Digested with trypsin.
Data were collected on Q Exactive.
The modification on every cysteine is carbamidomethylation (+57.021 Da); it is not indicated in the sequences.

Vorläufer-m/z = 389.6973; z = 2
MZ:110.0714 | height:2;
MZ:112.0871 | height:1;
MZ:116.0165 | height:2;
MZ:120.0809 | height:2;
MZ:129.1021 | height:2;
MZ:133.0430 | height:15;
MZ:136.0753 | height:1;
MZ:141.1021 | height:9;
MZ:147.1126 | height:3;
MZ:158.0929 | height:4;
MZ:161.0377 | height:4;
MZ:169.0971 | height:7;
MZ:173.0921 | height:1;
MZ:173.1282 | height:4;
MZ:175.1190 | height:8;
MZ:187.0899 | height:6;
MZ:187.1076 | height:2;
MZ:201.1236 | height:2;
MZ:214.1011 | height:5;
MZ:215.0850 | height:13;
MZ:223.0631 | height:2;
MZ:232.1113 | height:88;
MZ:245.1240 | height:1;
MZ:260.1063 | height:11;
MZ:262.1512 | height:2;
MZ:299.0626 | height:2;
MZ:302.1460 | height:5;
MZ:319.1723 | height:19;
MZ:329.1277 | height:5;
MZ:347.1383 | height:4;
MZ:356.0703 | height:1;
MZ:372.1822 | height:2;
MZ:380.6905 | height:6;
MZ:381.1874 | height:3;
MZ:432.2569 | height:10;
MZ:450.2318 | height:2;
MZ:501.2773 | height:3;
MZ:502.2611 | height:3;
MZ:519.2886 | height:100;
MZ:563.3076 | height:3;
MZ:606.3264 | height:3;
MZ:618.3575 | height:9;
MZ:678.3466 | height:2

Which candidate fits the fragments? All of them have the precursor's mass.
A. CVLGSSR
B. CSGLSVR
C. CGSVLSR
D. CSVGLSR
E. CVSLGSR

CVSLGSR, choice E. Matching b and y ions: 5 for A, 2 for B, 3 for C, 5 for D and 8 for E.

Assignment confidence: near certain
Ion assignments: [(175.1190, "y(1)"), (262.1512, "y(2)"), (319.1723, "y(3)"), (432.2569, "y(4)"), (519.2886, "y(5)"), (618.3575, "y(6)"), (260.1063, "b(2)"), (347.1383, "b(3)"), (158.0929, "y(1)-NH3"), (245.1240, "y(2)-NH3"), (302.1460, "y(3)-NH3"), (501.2773, "y(5)-H2O"), (502.2611, "y(5)-NH3"), (329.1277, "b(3)-H2O"), (133.0430, "a(1)"), (232.1113, "a(2)"), (380.6905, "parent-H2O^2"), (381.1874, "parent-NH3^2"), (169.0971, "internal-VS-H2O"), (173.1282, "internal-SL-CO"), (187.1076, "internal-VS"), (201.1236, "internal-SL"), (112.0871, "imm(R-NH3)")]